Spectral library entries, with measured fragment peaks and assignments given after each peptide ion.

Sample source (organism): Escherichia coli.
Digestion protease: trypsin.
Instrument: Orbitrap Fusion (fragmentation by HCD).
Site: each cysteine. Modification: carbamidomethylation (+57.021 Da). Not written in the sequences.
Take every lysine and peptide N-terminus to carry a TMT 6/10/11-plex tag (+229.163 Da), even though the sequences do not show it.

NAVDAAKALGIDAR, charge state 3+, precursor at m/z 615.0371
[110.0712]=20
[120.0806]=19
[158.0921]=48 <y1-NH3>
[159.0762]=25
[159.1392]=25
[175.1187]=132 <y1>
[176.1657]=44
[181.6100]=74
[186.0870]=19
[188.1657]=35
[200.1027]=23
[201.1232]=31
[229.1292]=56 <y2-NH3>
[230.1763]=305
[246.1558]=1000 <y2>
[248.1868]=29
[257.1241]=19
[273.1190]=18
[273.2185]=20
[301.2133]=49
[307.2001]=38
[316.2242]=24 <a1>
[343.2603]=25
[344.2191]=100 <b1>
[356.7345]=20
[376.2817]=32
[385.2448]=20
[387.2614]=31 <a2>
[414.2973]=68
[415.2563]=87 <b2>
[416.3030]=34
[433.3031]=49
[435.7684]=20
[469.3079]=91
[483.3050]=18
[485.3344]=112
[487.3397]=69
[500.2820]=35
[502.3613]=34
[504.3672]=22
[514.3247]=62 <b3>
[526.8212]=34
[531.2881]=32 <y5>
[532.3716]=39
[536.8405]=19 <y8(2+)>
[550.8510]=31
[555.3245]=50
[564.8485]=145 <b7(2+)>
[585.3979]=28
[586.3698]=30
[587.4088]=55
[600.3670]=156 <b8(2+)>
[600.6491]=27
[607.8775]=221 <y10(2+)>
[609.0324]=33 <precursor-H2O(3+)>
[609.3609]=52 <precursor-NH3(3+)>
[612.3895]=21
[613.3927]=242
[629.3513]=200 <b4>
[642.9116]=31
[656.9090]=114 <b9(2+)>
[665.3917]=27 <y11(2+)>
[668.4085]=27
[685.4195]=158 <b10(2+)>
[700.3883]=41 <b5>
[712.4610]=90
[714.9248]=47 <y12(2+)>
[715.4105]=37 <y7>
[727.9643]=30
[741.9620]=52 <b11(2+)>
[750.4420]=40 <y13(2+)>
[763.4819]=22
[769.4819]=60
[771.4255]=31 <b6>
[790.9624]=23 <b12-NH3(2+)>
[799.4750]=909 <b12(2+)>
[807.4648]=57
[824.4981]=33
[833.9776]=21
[834.4708]=87
[842.9830]=716
[843.9965]=25
[852.5192]=76
[859.4504]=21
[870.5299]=53
[887.5083]=44
[965.6008]=19
[969.5980]=79
[970.5565]=38
[983.6138]=22
[1029.5555]=34
[1041.5934]=19
[1056.6149]=45
[1071.6129]=43
[1071.6788]=30
[1084.6251]=25
[1154.6790]=28
[1183.6919]=22
[1439.8087]=139
[1526.8259]=77
Reliability: near certain

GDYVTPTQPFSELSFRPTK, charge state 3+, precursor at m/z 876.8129
[120.0806]=100 <imm F>
[136.0754]=92 <imm Y>
[159.1392]=80
[171.1125]=118 <int. TP-CO>
[175.1187]=92
[176.1657]=130
[181.0968]=97 <int. TP-H2O>
[181.6080]=198
[188.1657]=119
[198.1234]=46
[199.1074]=111 <int. TP>
[216.1340]=67
[217.1332]=83 <int. PF-CO>
[230.1131]=47 <int. TQ>
[230.1762]=722
[244.0925]=127
[245.1282]=67 <int. PF>
[248.1868]=54
[282.1447]=49
[287.1977]=94 <b1>
[309.1555]=152 <int. PTQ-H2O>
[314.1497]=52 <int. PFS-H2O>
[327.1660]=129 <int. PTQ>
[330.2400]=101
[332.1601]=69 <int. PFS>
[376.2816]=287 <y1>
[379.1611]=74
[402.2246]=1000 <b2>
[407.1558]=71
[416.2498]=55
[428.2137]=50 <int. TPTQ>
[443.1924]=65
[461.2025]=98 <int. PFSE>
[477.3296]=47 <y2>
[478.2294]=65
[537.2929]=197 <a3>
[539.3377]=212 <y7(2+)>
[565.2880]=668 <b3>
[574.3823]=553 <y3>
[636.3613]=267 <a4>
[664.3565]=758 <b4>
[713.4562]=104 <y4-NH3>
[721.3766]=167
[721.4150]=60
[737.4088]=133 <a5>
[747.3934]=204 <b5-H2O>
[765.4037]=775 <b5>
[769.4353]=336 <y11(2+)>
[769.9367]=399 <y11(2+)+i>
[824.9556]=126 <y12-NH3(2+)>
[833.4649]=48 <y12(2+)>
[833.9661]=110
[860.5248]=69 <y5-NH3>
[862.4698]=254
[870.8070]=51 <precursor-H2O(3+)>
[871.1422]=211 <precursor-NH3(3+)>
[884.4888]=86
[919.5360]=47
[924.0087]=60 <y14-NH3(2+)>
[932.5144]=300 <y14(2+)>
[933.0159]=549 <y14(2+)+i>
[945.4918]=69 <b7-H2O>
[947.5573]=101 <y6-NH3>
[961.5261]=59
[963.5040]=146 <b7>
[964.5835]=115 <y6>
[980.5307]=63
[983.0380]=114 <y15(2+)>
[983.5397]=223 <y15(2+)+i>
[1028.5264]=80
[1033.0732]=60
[1047.5349]=46
[1063.5682]=64 <a8>
[1073.5518]=51 <b8-H2O>
[1077.6669]=81 <y7>
[1091.5625]=243 <b8>
[1114.6057]=112
[1136.5839]=86
[1200.6315]=55
[1206.7094]=49 <y8>
[1214.1351]=145
[1227.1404]=103
[1235.6488]=159
[1236.1484]=930
[1293.7430]=112 <y9>
[1379.7301]=106
[1380.7339]=138
[1440.8085]=70 <y10>
[1441.8134]=81 <y10+i>
[1520.8413]=66 <y11-NH3>
[1521.8403]=76 <y11-NH3+i>
[1537.8628]=415 <y11>
[1538.8652]=595 <y11+i>
[1666.9209]=59
[1705.8877]=112
[1706.8904]=164
[1767.9708]=46
[1807.9413]=56
[1864.0189]=107 <y14>
[1865.0208]=202 <y14+i>
Reliability: near certain

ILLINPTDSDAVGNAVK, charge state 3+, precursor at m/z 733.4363
[143.1177]=20 <int. AV-CO>
[153.1020]=13
[171.1126]=80 <int. AV>
[172.0715]=28 <int. GN>
[176.1657]=21
[181.0969]=32 <int. PT-H2O>
[181.6100]=27
[186.0870]=14 <int. NA>
[199.1075]=55 <int. PT>
[203.0660]=29 <int. DS>
[212.1028]=22 <int. NP>
[228.1341]=29 <int. IN>
[230.1763]=183
[243.1086]=58 <int. GNA>
[271.1400]=17 <int. VGN>
[274.1033]=27 <int. SDA>
[295.1400]=18
[296.1240]=127 <int. PTD-H2O>
[297.1556]=27
[300.0825]=22 <int. DSD-H2O>
[314.1346]=136 <int. PTD>
[315.2655]=46 <a1>
[318.0930]=23 <int. DSD>
[341.7599]=14
[342.1771]=33 <int. AVGN>
[343.2604]=148 <b1>
[375.2786]=12
[376.2818]=580 <y1>
[383.1560]=34
[389.1301]=30 <int. DSDA>
[398.7813]=25
[401.1302]=17
[401.1665]=42 <int. PTDS>
[410.1670]=27
[413.2142]=13
[419.1407]=14 <int. TDSD>
[424.7972]=13
[428.1774]=32 <int. NPTD>
[428.3496]=17 <a2>
[447.3078]=16
[452.1776]=16
[456.3446]=280 <b2>
[466.3159]=14
[474.8289]=35
[475.3504]=441 <y2>
[475.8226]=17
[480.1725]=37
[480.3134]=16
[488.8263]=12
[489.3206]=13
[497.8317]=24
[498.1830]=158
[516.1935]=211 <int. PTDSD>
[537.8266]=25
[541.4337]=34 <a3>
[546.3393]=17
[546.3877]=209 <y3>
[546.8354]=23
[556.3721]=15
[569.2205]=29
[569.4286]=587 <b3>
[587.2307]=74
[589.8565]=13
[598.8612]=14
[612.2257]=26
[613.2115]=14
[630.2367]=39
[638.8599]=23
[643.4042]=24 <y4-NH3>
[647.3696]=28
[647.8689]=31
[654.5181]=31 <a4>
[660.4305]=162 <y4>
[682.5125]=611 <b4>
[682.8883]=14
[683.3890]=15
[699.5392]=23
[700.4254]=109 <y5-NH3>
[701.2737]=16
[716.4489]=14
[717.4517]=687 <y5>
[728.4207]=15
[751.5342]=30
[768.5608]=68 <a5>
[795.5522]=17
[796.5127]=19
[796.5552]=1000 <b5>
[799.4941]=28 <y6-NH3>
[816.5203]=139 <y6>
[862.9792]=25 <y15-H2O(2+)>
[887.5568]=58 <y7>
[994.6552]=39 <b7>
[1002.5839]=22 <y8>
[1089.6156]=25 <y9>
[1109.6825]=52 <b8>
[1204.6421]=20 <y10>
[1205.6449]=26 <y10+i>
[1311.7410]=50 <b10>
[1382.7787]=35 <b11>
[1383.7820]=40 <b11+i>
Reliability: near certain

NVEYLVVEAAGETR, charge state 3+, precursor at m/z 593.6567
[110.0710]=70
[120.0805]=31
[136.0754]=224 <imm Y>
[143.0812]=19 <int. AA>
[143.1174]=18
[153.1018]=17
[158.0921]=47 <y1-NH3>
[159.0913]=82
[171.1488]=62 <int. VV-CO>
[175.1185]=104 <y1>
[176.1655]=17
[181.2551]=26
[181.6061]=101
[181.6129]=72
[183.1486]=19
[187.0709]=45 <int. GE>
[199.1438]=33 <int. VV>
[201.1229]=83 <int. VE-CO>
[213.0862]=24
[226.1545]=22
[229.1178]=112 <int. VE>
[230.1761]=162
[244.1288]=18
[244.1651]=119
[248.1865]=27
[249.1594]=20
[258.1077]=23 <int. AGE>
[258.1557]=25 <y2-H2O>
[259.1396]=76 <y2-NH3>
[276.1661]=290 <y2>
[286.1215]=28
[286.6684]=33
[300.1547]=25 <int. VEA>
[310.6788]=18
[311.1348]=21
[321.6673]=18
[324.1442]=18
[329.2443]=31
[334.1796]=39
[343.1427]=38
[343.2603]=22
[344.2189]=81
[368.2000]=51
[375.2771]=19
[376.2813]=228
[405.2089]=28 <y3>
[412.2547]=67
[415.2922]=31
[416.2393]=17
[424.7416]=84
[427.1928]=19
[443.2872]=90
[444.2711]=116
[445.2031]=22 <y4-NH3>
[456.2274]=27
[462.2298]=288 <y4>
[474.2756]=52
[483.2914]=65
[507.3214]=145
[516.2399]=23 <y5-NH3>
[517.2802]=23
[523.8094]=24
[533.2668]=256 <y5>
[541.3140]=17
[544.3345]=38
[545.2744]=82
[571.3295]=18
[572.3293]=595 <b3>
[573.3971]=21
[575.3111]=104
[583.6478]=17
[588.7677]=83
[604.2659]=18
[604.3038]=482 <y6>
[620.3496]=49
[648.8356]=25
[667.3517]=218
[674.3784]=38
[684.3524]=23
[707.3972]=87
[715.3357]=60 <y7-H2O>
[733.3459]=472 <y7>
[734.3904]=20
[735.3920]=1000 <b4>
[780.4347]=62
[806.4299]=23
[814.4022]=17 <y8-H2O>
[820.4811]=96 <a5>
[832.4140]=433 <y8>
[847.4720]=35
[848.4757]=917 <b5>
[860.4424]=118
[887.4086]=79
[919.5490]=30 <a6>
[931.4819]=129 <y9>
[947.5432]=417 <b6>
[973.5267]=52
[1000.4927]=72
[1046.6129]=23 <b7>
[1159.6030]=52
Reliability: near certain

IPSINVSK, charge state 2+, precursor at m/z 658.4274
[110.0712]=16
[120.0806]=11
[136.0755]=15
[157.0970]=12
[159.1392]=26
[167.0813]=12
[176.1657]=107
[181.6098]=51
[185.0918]=40
[188.1657]=52
[228.1340]=14
[229.1730]=12
[229.1923]=20
[230.1763]=943
[248.1869]=54
[280.1654]=21 <int. PSI-H2O>
[298.1761]=19 <int. PSI>
[305.1819]=11
[315.2655]=512 <a1>
[330.2764]=11
[331.2238]=11
[343.2603]=619 <b1>
[359.2190]=14
[376.2817]=155 <y1>
[412.2188]=49
[447.3190]=45
[463.3139]=218 <y2>
[474.2458]=72
[483.2925]=19
[487.3010]=19 <y7(2+)>
[487.8025]=61
[511.2872]=25
[527.3452]=31 <b3>
[560.4027]=32
[562.3821]=66 <y3>
[587.3300]=20
[611.3129]=15
[612.4340]=14 <a4>
[640.4293]=19 <b4>
[643.9238]=10
[649.9193]=31 <precursor-NH3(2+)>
[660.4019]=11
[676.4250]=98 <y4>
[677.4277]=101
[730.5082]=20
[745.4265]=16
[754.4718]=21 <b5>
[755.4751]=34
[757.4352]=45
[789.5085]=28 <y5>
[790.5116]=50
[815.4620]=43
[816.4644]=71
[843.5913]=20
[853.5394]=11 <b6>
[854.5429]=34
[870.5187]=27
[876.5408]=28 <y6>
[877.5439]=71
[888.5118]=11
[941.5636]=24
[955.5818]=12 <y7-H2O>
[956.5818]=42 <y7-NH3>
[957.5698]=25
[959.5817]=16
[973.5928]=345 <y7>
[974.5959]=1000
[1087.6759]=55
[1140.7001]=18
[1141.6884]=29
[1157.7131]=34
[1158.7134]=479
Reliability: near certain